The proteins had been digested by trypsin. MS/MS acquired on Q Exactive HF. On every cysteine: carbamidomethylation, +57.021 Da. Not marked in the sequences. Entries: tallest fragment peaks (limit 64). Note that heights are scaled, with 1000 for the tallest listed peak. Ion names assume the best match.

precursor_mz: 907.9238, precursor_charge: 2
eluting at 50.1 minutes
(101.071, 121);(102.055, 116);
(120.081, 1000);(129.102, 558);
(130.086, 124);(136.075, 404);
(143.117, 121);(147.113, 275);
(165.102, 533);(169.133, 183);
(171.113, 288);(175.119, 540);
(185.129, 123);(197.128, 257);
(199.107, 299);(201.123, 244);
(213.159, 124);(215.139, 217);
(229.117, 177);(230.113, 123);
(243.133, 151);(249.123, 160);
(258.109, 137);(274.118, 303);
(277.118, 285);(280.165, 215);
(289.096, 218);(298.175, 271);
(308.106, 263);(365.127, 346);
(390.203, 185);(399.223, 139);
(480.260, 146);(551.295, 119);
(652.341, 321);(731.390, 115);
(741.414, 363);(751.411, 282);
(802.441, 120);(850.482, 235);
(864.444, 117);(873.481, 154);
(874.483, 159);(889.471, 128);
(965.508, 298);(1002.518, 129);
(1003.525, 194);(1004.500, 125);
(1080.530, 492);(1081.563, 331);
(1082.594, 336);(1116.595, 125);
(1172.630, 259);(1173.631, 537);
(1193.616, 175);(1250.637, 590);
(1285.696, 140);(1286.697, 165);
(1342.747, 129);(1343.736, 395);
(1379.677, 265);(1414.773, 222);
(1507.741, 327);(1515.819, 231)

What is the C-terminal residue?
Arginine, symbol R.

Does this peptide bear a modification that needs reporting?
No, there is none to report.

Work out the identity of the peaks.
- Imm-E, 102.06
- Imm-F, 120.08
- y1, 175.12
- int(ASA), 230.11
- int(GAE), 258.11
- int(CGA), 289.10
- b2, 308.11
- b3, 365.13
- y4, 480.26
- y5, 551.30
- y6, 652.34
- y7, 751.41
- y8, 850.48
- y9, 965.51
- y10, 1080.53
- y11, 1193.62
- y12, 1250.64
- y13, 1379.68
- y15, 1507.74

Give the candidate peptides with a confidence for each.
1. FCGAEGLDDVVTASAFR [0.99]

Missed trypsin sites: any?
No site was missed.